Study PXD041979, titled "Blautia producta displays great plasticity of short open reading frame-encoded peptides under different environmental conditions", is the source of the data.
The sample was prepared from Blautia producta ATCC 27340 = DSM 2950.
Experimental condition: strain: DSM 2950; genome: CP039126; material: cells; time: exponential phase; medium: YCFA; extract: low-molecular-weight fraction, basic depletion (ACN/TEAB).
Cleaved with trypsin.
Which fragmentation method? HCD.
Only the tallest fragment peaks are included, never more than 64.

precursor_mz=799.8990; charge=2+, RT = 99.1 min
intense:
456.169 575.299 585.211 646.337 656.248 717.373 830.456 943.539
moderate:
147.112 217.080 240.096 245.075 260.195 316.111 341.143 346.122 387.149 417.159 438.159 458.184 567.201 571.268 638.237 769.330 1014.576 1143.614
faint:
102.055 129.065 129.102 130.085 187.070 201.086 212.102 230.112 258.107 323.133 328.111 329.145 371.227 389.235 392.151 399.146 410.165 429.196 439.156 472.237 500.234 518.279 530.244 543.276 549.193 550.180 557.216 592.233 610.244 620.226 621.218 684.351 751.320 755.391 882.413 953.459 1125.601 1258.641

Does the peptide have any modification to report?
Modified: yes (cyclisation to pyroglutamate on the N-terminus).

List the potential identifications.
[Gln->pyro-Glu]-QQTDEALLAAGEEIK
Conf.: secure, 99%

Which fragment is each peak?
immonium E 102.055
internal AG 129.065
y1-H2O 129.102
y1-NH3 130.085
y1 147.112
internal GE 187.070
internal EA 201.086
a2 212.102
internal TD 217.080
internal QT 230.112
b2 240.096
internal DE 245.075
internal AGE 258.107
y2 260.195
internal DEA 316.111
b3-H2O 323.133
internal TDE-H2O 328.111
internal AAGE 329.145
b3 341.143
internal TDE 346.122
y3-H2O 371.227
internal AGEE 387.149
y3 389.235
internal TDEA 417.159
internal DEAL 429.196
b4-H2O 438.159
b4 456.169
y4 518.279
a5 557.216
b5-H2O 567.201
y5 575.299
b5 585.211
b6-H2O 638.237
y6 646.337
b6 656.248
y7 717.373
b7-H2O 751.320
b7 769.330
y8 830.456
b8 882.413
y9 943.539
b9 953.459
y10 1014.576
y11-H2O 1125.601
y11 1143.614
y12 1258.641

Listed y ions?
y1, y2, y3, y4, y5, y6, y7, y8, y9, y10, y11 and y12.

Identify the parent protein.
ATPase (GXM18_12065, A0ABX6J7V3), residues 66 to 80.